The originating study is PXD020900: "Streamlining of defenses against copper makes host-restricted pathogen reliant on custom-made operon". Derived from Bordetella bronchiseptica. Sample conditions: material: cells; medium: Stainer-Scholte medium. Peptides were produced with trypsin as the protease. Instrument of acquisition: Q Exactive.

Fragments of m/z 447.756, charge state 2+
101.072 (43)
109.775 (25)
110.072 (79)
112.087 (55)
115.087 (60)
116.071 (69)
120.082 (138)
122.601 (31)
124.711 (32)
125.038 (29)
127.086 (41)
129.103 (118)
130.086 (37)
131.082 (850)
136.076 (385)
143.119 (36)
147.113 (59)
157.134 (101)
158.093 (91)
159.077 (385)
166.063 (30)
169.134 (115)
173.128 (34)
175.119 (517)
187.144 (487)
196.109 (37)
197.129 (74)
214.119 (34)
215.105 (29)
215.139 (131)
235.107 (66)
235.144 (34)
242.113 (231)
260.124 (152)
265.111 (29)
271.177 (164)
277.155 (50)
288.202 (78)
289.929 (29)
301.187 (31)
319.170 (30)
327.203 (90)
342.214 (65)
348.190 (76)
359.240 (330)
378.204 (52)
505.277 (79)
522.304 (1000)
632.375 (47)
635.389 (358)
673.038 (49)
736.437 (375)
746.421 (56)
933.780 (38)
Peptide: SATLYAIR (almost certain, 99%)
Chemical formula: C40H67N11O12
Bond coverage: 6 of 7
Protein match: Probable septum site-determining protein MinC (minC, Q7WGA5)
Position in protein: 12-19
Species: Bordetella bronchiseptica
Measured neutral mass: 893.497 Da
Peak identities: y1 (175.119), y2 (288.202), y3 (359.240), y4 (522.304), y5 (635.389), y6 (736.437), b2 (159.077), b3 (260.124), y1-NH3 (158.093), y2-NH3 (271.177), y3-NH3 (342.214), y4-NH3 (505.277), b3-H2O (242.113), a2 (131.082), internal TL-CO (187.144), internal TL-H2O (197.129), internal TL (215.139), internal YA (235.107), internal LY (277.155), internal LYA (348.190), internal TLY (378.204), imm(R-NH3) (112.087), imm(Y) (136.076)